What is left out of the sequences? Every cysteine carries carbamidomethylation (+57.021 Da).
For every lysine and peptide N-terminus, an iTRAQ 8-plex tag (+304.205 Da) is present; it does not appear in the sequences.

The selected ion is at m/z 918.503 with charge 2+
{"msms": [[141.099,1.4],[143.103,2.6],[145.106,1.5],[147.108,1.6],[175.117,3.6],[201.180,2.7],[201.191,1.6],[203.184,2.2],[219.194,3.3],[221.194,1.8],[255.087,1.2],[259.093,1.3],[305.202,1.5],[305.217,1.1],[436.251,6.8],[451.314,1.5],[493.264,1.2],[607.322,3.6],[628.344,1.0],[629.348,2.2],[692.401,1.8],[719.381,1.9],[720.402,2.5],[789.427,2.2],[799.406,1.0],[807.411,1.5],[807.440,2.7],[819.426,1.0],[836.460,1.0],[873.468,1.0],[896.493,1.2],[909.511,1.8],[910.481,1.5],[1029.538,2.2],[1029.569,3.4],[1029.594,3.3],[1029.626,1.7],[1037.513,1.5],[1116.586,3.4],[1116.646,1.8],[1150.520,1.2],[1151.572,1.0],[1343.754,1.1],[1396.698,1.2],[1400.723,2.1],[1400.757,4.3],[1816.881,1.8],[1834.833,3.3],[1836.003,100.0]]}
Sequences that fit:
1) MGNLSPLTGTSGQIR | tentative
2) MGNISPLTGTSGQIR | tentative
Neutral mass: 1834.991 Da
Peaks accounted for (first sequence): y1+ = 175.12, b1+ = 436.25, b3+ = 607.32, b4+ = 720.40, b5-H2O+ = 789.43, b5+ = 807.44, y8+ = 819.43, p-H2O++ = 909.51, y10+ = 1029.57, y11+ = 1116.59, y13+ = 1343.75, y14+ = 1400.76, p+ = 1836.00

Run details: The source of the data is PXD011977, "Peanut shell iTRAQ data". The sample is from Arachis hypogaea. The sample: run type: fraction series; material: shell; extract: high-pH reversed-phase peptide fraction; itraq channels: mixed treatment conditions. enzyme=trypsin. Spectrometer: TripleTOF 5600.